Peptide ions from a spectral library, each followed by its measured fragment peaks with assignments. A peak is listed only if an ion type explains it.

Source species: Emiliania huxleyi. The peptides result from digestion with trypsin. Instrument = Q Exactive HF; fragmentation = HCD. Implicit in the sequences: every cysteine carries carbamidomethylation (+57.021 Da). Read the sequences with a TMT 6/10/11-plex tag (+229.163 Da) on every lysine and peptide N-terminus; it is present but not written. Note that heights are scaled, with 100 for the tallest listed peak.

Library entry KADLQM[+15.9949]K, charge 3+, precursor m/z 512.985
230.1705 100 cleaved tag
294.2181 5 b1(2+)
329.7365 3 b2(2+)
376.2761 24 y1
387.2499 78 b3(2+)
443.7927 4 b4(2+)
459.3130 15 y2-CH4SO
491.6521 33 p-CH4SO(3+)
507.8215 7 b5(2+)
587.3713 6 y3-CH4SO
587.4288 3 b1
700.4556 10 y4-CH4SO
773.4920 6 b3
Match confidence: 0.98

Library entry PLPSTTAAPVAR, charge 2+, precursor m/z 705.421
158.0926 5 y1-NH3
175.1192 23 y1
229.1295 3 y2-NH3
230.1705 100 cleaved tag
240.1345 6 internal AAP
268.1659 4 internal APV
327.2233 2 b1
412.3123 21 a2
425.2510 4 y4-NH3
440.3073 19 b2
442.2772 5 y4
584.3523 2 y6
897.5238 4 b7
968.5616 6 b8
970.5321 18 y10
Match confidence: 0.99

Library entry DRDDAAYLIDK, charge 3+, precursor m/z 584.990
136.0759 56 immonium Y
230.1703 89 cleaved tag
251.1529 8 b2(2+)
308.6662 29 b3(2+)
345.1974 9 b1
359.2498 4 y1-NH3
366.1797 78 b4(2+)
376.2758 100 y1
387.1621 3 internal RDD
401.6982 16 b5(2+)
437.2169 26 b6(2+)
491.3028 42 y2
518.7487 22 b7(2+)
575.2909 6 b8(2+)
599.2986 3 b3-NH3
604.3867 29 y3
714.3255 10 b4-NH3
717.4711 7 y4
731.3536 6 b4
785.3625 5 b5-NH3
856.3992 7 b6-NH3
873.4265 10 b6
1008.4957 10 a7
1036.4907 9 b7
Match confidence: 0.99